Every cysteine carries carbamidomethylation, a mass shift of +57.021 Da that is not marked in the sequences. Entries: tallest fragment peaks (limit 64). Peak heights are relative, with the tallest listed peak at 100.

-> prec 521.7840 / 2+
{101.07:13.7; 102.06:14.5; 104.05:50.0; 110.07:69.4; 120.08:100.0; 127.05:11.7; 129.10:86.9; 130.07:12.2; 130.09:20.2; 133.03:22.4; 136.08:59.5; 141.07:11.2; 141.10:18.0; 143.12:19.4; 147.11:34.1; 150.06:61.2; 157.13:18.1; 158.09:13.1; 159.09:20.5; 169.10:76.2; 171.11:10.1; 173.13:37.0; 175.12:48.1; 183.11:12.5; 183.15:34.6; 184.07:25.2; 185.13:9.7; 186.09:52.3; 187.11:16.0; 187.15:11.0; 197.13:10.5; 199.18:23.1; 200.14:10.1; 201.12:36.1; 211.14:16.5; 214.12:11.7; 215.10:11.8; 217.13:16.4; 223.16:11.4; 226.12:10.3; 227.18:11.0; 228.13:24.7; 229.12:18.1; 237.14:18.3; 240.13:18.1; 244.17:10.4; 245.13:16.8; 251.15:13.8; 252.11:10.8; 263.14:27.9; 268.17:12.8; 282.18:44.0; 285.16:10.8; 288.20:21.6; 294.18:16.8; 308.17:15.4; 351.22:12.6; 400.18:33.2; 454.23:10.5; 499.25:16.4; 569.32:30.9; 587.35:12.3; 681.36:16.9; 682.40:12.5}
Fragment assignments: 150.06 y1+, 263.14 y2+, 186.09 b2+, 285.16 b3+, 400.18 b4+, 499.25 b5+, 158.09 a2+, 104.05 M immonium
Match: ANVDVPAIIM
Match confidence: 99%
Calculated mass: 1041.5529 Da
Error: +0.6 ppm
Share of listed intensity explained: 17%
Bond coverage: 6 of 9
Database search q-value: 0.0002
Order not shown by the fragments: A1-N2, P6-I8

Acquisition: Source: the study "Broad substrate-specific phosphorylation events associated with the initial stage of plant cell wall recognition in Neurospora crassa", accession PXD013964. The sample comes from Neurospora crassa. Proteolysis was carried out with trypsin. The spectra were recorded on Q Exactive.